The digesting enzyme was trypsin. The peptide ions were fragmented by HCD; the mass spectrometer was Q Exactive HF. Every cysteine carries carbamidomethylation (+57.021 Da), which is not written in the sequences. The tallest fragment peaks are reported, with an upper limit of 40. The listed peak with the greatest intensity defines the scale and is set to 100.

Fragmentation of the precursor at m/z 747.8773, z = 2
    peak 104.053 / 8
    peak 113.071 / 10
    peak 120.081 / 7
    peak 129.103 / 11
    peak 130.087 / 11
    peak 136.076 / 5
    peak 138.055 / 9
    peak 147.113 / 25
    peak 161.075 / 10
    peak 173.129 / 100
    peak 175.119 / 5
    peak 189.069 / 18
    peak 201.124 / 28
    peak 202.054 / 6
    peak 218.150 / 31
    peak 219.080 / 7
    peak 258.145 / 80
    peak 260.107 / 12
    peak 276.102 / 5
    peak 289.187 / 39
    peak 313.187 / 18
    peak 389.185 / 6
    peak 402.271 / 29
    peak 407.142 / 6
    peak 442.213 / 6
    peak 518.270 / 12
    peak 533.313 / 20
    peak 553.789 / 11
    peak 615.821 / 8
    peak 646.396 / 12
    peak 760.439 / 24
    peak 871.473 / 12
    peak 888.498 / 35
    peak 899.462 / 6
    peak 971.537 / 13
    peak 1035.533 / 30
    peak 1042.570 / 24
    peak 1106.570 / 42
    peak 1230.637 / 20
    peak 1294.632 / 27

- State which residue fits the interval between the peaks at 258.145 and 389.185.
  With a residue mass of 131.040, methionine (M) matches the gap of 131.040.

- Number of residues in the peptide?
  The peptide has 14 residues.

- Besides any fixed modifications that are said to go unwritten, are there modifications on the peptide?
  Yes, report oxidation on M6.

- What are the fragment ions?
  147.11: y1 +K; 218.15: y2 +A; 289.19: y3 +A; 402.27: y4 +L; 533.31: y5 +M; 646.40: y6 +L; 760.44: y7 +N; 888.50: y8 +Q; 1035.53: y9 +M[Oxidation]; 518.27: y9(2+); 1106.57: y10 +A; 553.79: y10(2+); 1294.63: y12 +GM; 201.12: b2 +SI; 258.15: b3 +G; 389.19: b4 +M; 129.10: y1-H2O; 130.09: y1-NH3; 871.47: y8-NH3; 971.54: y9-CH4SO; 1042.57: y10-CH4SO; 1230.64: y12-CH4SO; 442.21: b5-H2O; 173.13: a2; 161.08: int GM-CO; 189.07: int GM; 219.08: int AM[Oxidation]; 260.11: int GMA; 276.10: int M[Oxidation]Q; 407.14: int GMAM[Oxidation]; 104.05: immonium M

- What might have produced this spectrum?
  SIGMAM[Oxidation]QNLMLAAK (prob. 99%)

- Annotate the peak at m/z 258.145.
  That peak, m/z 258.145, is b3: the first 3 residues (SIG), charge 1+.

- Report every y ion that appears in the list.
  y1, y2, y3, y4, y5, y6, y7, y8, y9, y10 and y12.

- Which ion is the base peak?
  What appears at m/z 173.129 is a2, namely the first 2 residues (SI), charge 1+, minus CO.